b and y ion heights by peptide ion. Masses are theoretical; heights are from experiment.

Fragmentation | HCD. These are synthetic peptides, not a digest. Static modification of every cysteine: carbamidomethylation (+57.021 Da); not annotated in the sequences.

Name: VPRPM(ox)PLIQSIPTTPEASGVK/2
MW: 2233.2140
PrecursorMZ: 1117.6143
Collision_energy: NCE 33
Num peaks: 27
147.113 19 y1
246.181 10 y2
303.203 24 y3
353.230 14 b3
390.235 41 y4
461.272 38 y5
568.318 5 b10(2+)
590.314 3 y6
624.860 3 b11(2+)
687.367 98 y7
788.415 16 y8
807.455 5 b7
889.463 5 y9
920.539 9 b8
986.515 100 y10
1044.562 5 b20(2+)
1048.597 5 b9
1068.080 7 y20(2+)
1099.599 10 y11
1135.629 9 b10
1186.631 7 y12
1248.713 71 b11
1314.690 3 y13
1446.814 3 b13
1547.861 16 b14
1637.911 2 y16
1773.957 5 b16

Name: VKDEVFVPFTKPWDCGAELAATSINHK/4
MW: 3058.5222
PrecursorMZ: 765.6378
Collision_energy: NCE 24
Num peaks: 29
228.171 30 b2
350.193 10 y6(2+)
385.711 20 y7(2+)
421.230 20 y8(2+)
477.772 20 y9(2+)
511.299 10 y4
571.309 30 b5
590.614 10 y16(3+)
598.331 30 y5
699.378 70 y6
702.672 20 b18(3+)
718.377 40 b6
748.369 60 y20(3+)
764.045 10 b20(3+)
770.416 100 y7
781.391 20 y21(3+)
817.445 90 b7
830.414 20 y22(3+)
841.453 90 y8
885.417 60 y16(2+)
944.794 40 y25(3+)
953.464 20 b16(2+)
954.537 20 y9
988.982 30 b17(2+)
999.989 10 y18(2+)
1053.504 90 b18(2+)
1110.046 20 b19(2+)
1122.049 70 y20(2+)
1145.564 10 b20(2+)

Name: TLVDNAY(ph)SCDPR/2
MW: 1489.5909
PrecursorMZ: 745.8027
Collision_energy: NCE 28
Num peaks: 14
175.119 5 y1
215.139 50 b2
272.172 100 y2
314.207 4 b3
429.234 3 b4
543.277 2 b5
634.261 12 y5
638.737 3 y10(2+)
877.291 31 y6
948.328 18 y7
1062.371 17 y8
1177.398 43 y9
1219.434 3 b10
1276.466 16 y10

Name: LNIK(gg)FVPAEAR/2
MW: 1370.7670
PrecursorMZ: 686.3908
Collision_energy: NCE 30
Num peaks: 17
175.119 3 y1
228.134 44 b2
246.156 14 y2
341.218 7 b3
375.199 3 y3
446.236 2 y4
516.285 19 y8(2+)
543.289 87 y5
572.827 36 y9(2+)
583.356 10 b4
642.357 40 y6
730.425 6 b5
789.425 100 y7
829.493 10 b6
1031.563 41 y8
1126.625 1 b9
1144.647 9 y9

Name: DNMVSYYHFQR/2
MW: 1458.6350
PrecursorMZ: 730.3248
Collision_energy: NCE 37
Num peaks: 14
175.119 10 y1
230.077 100 b2
303.178 6 y2
361.118 14 b3
375.688 2 y5(2+)
450.246 12 y3
457.219 1 y6(2+)
500.735 2 y7(2+)
587.305 17 y4
750.368 17 y5
913.432 13 y6
1000.464 49 y7
1099.532 16 y8
1230.572 4 y9

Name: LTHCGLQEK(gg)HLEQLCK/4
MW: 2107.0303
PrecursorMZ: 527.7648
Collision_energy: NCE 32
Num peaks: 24
147.113 49 y1
215.139 31 b2
285.129 6 b5(2+)
307.143 82 y2
341.671 12 b6(2+)
352.198 16 b3
405.700 5 b7(2+)
420.228 32 y3
464.239 28 y7(2+)
548.286 34 y4
569.250 86 b5
585.308 60 y8(2+)
586.287 28 y13(3+)
631.973 87 y14(3+)
649.830 52 y9(2+)
665.656 100 y15(3+)
677.329 71 y5
682.334 47 b6
713.859 30 y10(2+)
770.401 24 y11(2+)
790.413 56 y6
798.912 31 y12(2+)
878.927 67 y13(2+)
927.472 42 y7